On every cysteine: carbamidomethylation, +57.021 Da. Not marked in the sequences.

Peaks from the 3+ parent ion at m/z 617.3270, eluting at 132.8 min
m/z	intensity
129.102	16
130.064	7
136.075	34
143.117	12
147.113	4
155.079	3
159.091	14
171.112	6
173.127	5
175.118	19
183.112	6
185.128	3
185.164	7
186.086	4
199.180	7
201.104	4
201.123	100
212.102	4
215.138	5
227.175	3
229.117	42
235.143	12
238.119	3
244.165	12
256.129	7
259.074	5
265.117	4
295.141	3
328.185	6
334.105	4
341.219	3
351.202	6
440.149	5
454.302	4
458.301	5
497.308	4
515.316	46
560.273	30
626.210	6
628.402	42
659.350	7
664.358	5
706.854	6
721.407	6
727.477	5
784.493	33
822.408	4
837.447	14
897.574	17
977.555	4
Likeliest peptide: DIVYEM(ox)GELGVLGPTIK
Match confidence: high, 99%
Elemental formula: C83H136N18O27S
Calculated monoisotopic mass: 1848.9543 Da
Precursor mass error: +2.6 ppm
Intensity explained: 64%
Bond coverage: 9 of 16
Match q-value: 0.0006
Annotation: 129.102: y1-18, 136.075: imm Y, 143.117: internal-LG-28, 147.113: y1, 171.112: internal-LG, 201.123: a2, 215.138: internal-TI, 229.117: b2, 238.119: internal-GPT-18, 256.129: internal-GPT, 328.185: b3, 334.105: internal-EM(ox)G, 440.149: internal-YEM(ox), 458.301: y4, 497.308: y5-18, 515.316: y5, 628.402: y6, 727.477: y7, 784.493: y8, 897.574: y9

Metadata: Source organism: Mus musculus. Proteins were cut into peptides with trypsin. Fragment spectra were generated by HCD and measured on Q Exactive.